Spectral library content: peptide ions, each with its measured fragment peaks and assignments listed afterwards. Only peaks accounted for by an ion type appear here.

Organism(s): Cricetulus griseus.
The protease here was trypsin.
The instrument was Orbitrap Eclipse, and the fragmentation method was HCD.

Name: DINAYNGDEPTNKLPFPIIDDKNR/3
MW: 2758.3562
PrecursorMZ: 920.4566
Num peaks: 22
201.123 69 a2
229.117 26 b2
343.160 45 b3
414.198 40 b4
417.256 17 y3
441.244 15 int(PTNK)
485.767 44 y8²⁺
532.288 16 y4
607.827 19 y10²⁺
647.304 15 y5
760.396 16 y6
844.426 34 y22³⁺
884.498 21 y15²⁺
970.527 70 y8
1035.035 20 y18²⁺
1092.061 33 y19²⁺
1173.594 34 y20²⁺
1209.105 15 y21²⁺
1214.651 100 y10
1266.124 19 y22²⁺
1266.632 32 y22²⁺ M+1
1545.718 15 b14
Estimated confidence: 0.99

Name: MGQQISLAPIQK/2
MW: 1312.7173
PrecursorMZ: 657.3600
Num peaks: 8
147.113 61 y1
317.128 29 b3
339.202 32 int(PIQ)
445.188 32 b4
556.345 37 y5
756.465 100 y7
869.544 55 y8
997.599 32 y9
Estimated confidence: 0.90

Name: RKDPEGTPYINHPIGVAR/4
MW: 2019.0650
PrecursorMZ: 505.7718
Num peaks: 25
175.119 17 y1
233.129 18 int(PY-CO)
261.123 18 int(PY)
306.695 45 y6²⁺
313.666 12 b5²⁺
383.695 36 b7-H2O²⁺
392.700 14 b7²⁺
400.230 32 b3
402.245 24 y4
412.899 52 y11³⁺
488.253 17 int(PYIN)
488.790 17 y9²⁺
501.271 17 precursor-H2O⁴⁺
501.521 17 precursor-NH3⁴⁺
515.331 12 y5
570.316 29 y10²⁺
610.334 12 y11-NH3²⁺
612.382 78 y6
618.846 100 y11²⁺
625.310 15 int(PYINH)
683.344 13 b6
749.446 16 y7
766.379 13 b7-H2O
784.394 16 b7
863.484 23 y8
Estimated confidence: 0.99